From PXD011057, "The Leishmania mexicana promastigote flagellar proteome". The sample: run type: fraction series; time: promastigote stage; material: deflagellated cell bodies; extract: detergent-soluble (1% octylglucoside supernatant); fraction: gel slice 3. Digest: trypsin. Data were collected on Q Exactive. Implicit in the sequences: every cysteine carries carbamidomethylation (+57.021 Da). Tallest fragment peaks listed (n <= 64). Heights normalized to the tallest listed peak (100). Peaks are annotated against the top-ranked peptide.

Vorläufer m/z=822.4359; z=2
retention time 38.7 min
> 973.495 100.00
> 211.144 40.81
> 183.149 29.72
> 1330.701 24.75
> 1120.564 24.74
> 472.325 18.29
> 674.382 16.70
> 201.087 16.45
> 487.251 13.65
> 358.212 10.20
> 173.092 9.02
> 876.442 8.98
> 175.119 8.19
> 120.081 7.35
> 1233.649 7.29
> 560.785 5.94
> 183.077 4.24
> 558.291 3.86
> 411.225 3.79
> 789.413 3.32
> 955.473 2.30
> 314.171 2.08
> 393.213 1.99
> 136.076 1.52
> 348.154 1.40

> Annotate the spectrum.
175.119 [y1 +R] | 472.325 [y4 +ALL] | 674.382 [y6 +SD] | 789.413 [y7 +D] | 876.442 [y8 +S] | 973.495 [y9 +P] | 487.251 [y9²⁺] | 1120.564 [y10 +F] | 560.785 [y10²⁺] | 1233.649 [y11 +L] | 1330.701 [y12 +P] | 201.087 [b2 +EA] | 314.171 [b3 +L] | 411.225 [b4 +P] | 183.077 [b2-H2O] | 393.213 [b4-H2O] | 173.092 [a2] | 183.149 [internal-LP-CO] | 211.144 [internal-LP] | 358.212 [internal-PLF] | 120.081 [imm F]

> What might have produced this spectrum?
EALPLFPSDSDALLR (prob. 99%)